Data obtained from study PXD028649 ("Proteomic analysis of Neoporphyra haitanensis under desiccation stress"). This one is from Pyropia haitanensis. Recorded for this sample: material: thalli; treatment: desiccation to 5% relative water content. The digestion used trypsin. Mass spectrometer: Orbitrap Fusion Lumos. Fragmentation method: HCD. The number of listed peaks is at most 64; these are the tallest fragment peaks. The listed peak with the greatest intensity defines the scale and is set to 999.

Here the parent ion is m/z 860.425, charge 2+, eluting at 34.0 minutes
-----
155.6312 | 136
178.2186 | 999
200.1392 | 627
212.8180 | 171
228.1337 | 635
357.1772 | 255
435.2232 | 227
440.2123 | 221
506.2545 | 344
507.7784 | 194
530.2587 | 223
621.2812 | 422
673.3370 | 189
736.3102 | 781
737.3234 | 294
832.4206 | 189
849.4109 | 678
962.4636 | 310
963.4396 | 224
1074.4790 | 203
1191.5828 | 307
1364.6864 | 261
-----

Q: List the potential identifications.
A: NLETATQLLN[Deamidated]DASSNK [firm, 99%]

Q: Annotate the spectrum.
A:
y4	435.2232
y5	506.2545
y6	621.2812
y7	736.3102
y9	962.4636
y11	1191.5828
b2	228.1337
b3	357.1772
y13-H2O++	673.3370
b4-H2O	440.2123
a2	200.1392

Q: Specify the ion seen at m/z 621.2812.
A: m/z 621.2812 is due to y6, that is, the last 6 residues (DASSNK), charge 1+.

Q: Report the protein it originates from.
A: ATP synthase epsilon chain, chloroplastic (atpE, M9PQX5), residues 95 to 110.

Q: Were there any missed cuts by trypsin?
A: Zero.